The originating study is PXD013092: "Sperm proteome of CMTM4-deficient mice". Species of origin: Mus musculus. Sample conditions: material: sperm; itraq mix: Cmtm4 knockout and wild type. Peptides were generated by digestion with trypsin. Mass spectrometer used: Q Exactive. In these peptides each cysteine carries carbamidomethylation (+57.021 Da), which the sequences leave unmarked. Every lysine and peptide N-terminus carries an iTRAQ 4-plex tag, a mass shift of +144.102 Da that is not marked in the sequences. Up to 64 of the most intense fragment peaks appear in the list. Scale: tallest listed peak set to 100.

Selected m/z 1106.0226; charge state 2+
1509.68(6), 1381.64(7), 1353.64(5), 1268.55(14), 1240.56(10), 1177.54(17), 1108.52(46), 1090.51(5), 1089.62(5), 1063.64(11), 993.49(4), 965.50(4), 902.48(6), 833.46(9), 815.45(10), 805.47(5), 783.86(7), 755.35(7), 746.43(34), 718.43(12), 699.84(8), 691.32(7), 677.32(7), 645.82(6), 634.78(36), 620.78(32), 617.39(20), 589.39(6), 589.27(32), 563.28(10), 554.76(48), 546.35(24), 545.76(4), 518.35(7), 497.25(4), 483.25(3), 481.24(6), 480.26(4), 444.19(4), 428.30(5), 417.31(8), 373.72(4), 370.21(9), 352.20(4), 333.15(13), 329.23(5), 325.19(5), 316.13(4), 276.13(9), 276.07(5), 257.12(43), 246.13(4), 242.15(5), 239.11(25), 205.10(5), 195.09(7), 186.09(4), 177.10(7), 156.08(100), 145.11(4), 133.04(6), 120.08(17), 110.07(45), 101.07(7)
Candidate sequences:
1. KEAESCDCLQGFQLTH (99%)
Modified residues: only the fixed ones; Calculated mass: 2210.0340 Da; Error: -1.5 ppm; Share of listed intensity explained: 73%; Bonds covered: 14 of 15; Measured neutral mass: 2210.031 Da; Order taken from the database: F12-Q13
What each peak is:
101.07,Q immonium
110.07,H immonium
120.08,F immonium
133.04,C(cam) immonium
145.11,intact tag
156.08,y1
177.10,internal-GF-CO
186.09,internal-QG
205.10,internal-GF
239.11,y2-H2O
242.15,internal-LQ
257.12,y2
276.07,internal-CD
276.13,internal-FQ
333.15,internal-QGF
352.20,y3-H2O
370.21,y3
417.31,b1
480.26,y4-H2O
481.24,y4-NH3
518.35,a2
546.35,b2
589.39,a3
617.39,b3
634.78,b8^2
691.32,b9^2
718.43,a4
746.43,b4
755.35,b10^2
783.86,b11^2
805.47,a5
815.45,b5-H2O
833.46,b5
965.50,a6
993.49,b6
1090.51,b7-H2O
1108.52,b7
1240.56,a8
1268.55,b8
1353.64,a9
1381.64,b9
1509.68,b10